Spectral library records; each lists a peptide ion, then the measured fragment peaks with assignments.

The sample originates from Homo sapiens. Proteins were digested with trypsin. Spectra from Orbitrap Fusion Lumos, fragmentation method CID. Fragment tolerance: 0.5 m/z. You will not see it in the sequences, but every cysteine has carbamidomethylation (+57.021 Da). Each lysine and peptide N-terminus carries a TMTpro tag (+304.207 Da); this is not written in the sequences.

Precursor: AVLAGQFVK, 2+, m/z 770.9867
-----
376.29/56 = b1+
418.30/18
451.34/100 = y1+
452.30/17 = y1+ isotope
475.38/61 = b2+
550.40/28 = y2+
588.44/69 = b3+
659.47/61 = b4+
697.45/39 = y3+
718.00/58
738.92/32
748.93/18
749.35/18
749.97/23
761.93/24 = p-H2O++
762.54/36
844.52/37 = b6+
882.55/74 = y5+
883.59/28 = y5+ isotope
953.59/67 = y6+
954.56/21 = y6+ isotope
991.62/49 = b7+
992.61/18 = b7+ isotope
1066.67/72 = y7+
1067.61/29 = y7+ isotope
1076.14/18
1078.62/18
1090.74/90 = b8+
1091.75/30 = b8+ isotope
1165.73/57 = y8+
1236.76/18
1311.85/16
1379.85/34
1380.86/94
1381.84/49
1382.89/28
1383.87/44
1384.83/69
1385.85/64
1386.82/49
-----
Probability: 0.99

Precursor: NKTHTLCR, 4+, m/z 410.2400
-----
323.20/9
335.17/5 = y2+
354.72/7
363.74/10
384.11/16
392.23/8
394.74/19
395.11/9
397.72/9
399.17/6
401.43/42 = y7-H2O+++
405.81/100 = p-H2O++++
426.20/9
448.24/7 = y3+
467.72/7
476.83/17 = b3++
477.35/5
487.16/6
487.62/7
488.29/21
488.86/8
489.19/7
492.94/5
493.86/5
494.27/11
494.66/6
495.16/13
497.22/6
534.27/13
534.87/11
535.30/8
535.85/8
536.35/10
536.83/7
537.32/10
549.31/17 = y4+
550.21/5 = y4+ isotope
661.34/6
663.36/6
664.33/15
-----
Probability: 0.95